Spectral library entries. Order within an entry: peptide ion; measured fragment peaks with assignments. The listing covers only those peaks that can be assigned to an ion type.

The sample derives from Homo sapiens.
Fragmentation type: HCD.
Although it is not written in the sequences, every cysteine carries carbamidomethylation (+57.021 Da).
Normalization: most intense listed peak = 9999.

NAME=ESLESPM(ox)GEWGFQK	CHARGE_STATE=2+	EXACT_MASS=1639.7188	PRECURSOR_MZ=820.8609
Product m/z	rel_int	assignment
129.102	611	y1-H2O
147.112	1028	y1
173.128	569	int SL-CO
199.071	2490	b2-H2O
201.123	1155	int SL
217.081	2363	b2
243.133	2365	int LE
245.095	1105	int PM(ox)
257.159	520	y2-H2O
258.144	1106	y2-NH3
275.170	525	y2
312.154	4331	b3-H2O
330.164	2632	b3
422.236	517	y3
431.159	1107	int PM(ox)GE
441.195	1210	b4-H2O
459.206	1106	b4
479.258	2761	y4
528.227	1207	b5-H2O
548.246	4890	y9^2
591.770	1787	y10^2
665.338	3740	y5
794.380	426	y6
851.404	3632	y7
934.436	481	y8-CH4SO
998.433	1160	y8
1031.490	4472	y9-CH4SO
1077.484	389	y9-H2O
1095.488	9999	y9
1118.517	2702	y10-CH4SO
1182.521	6786	y10
1247.562	978	y11-CH4SO
1311.558	2042	y11
Probability correct: 99%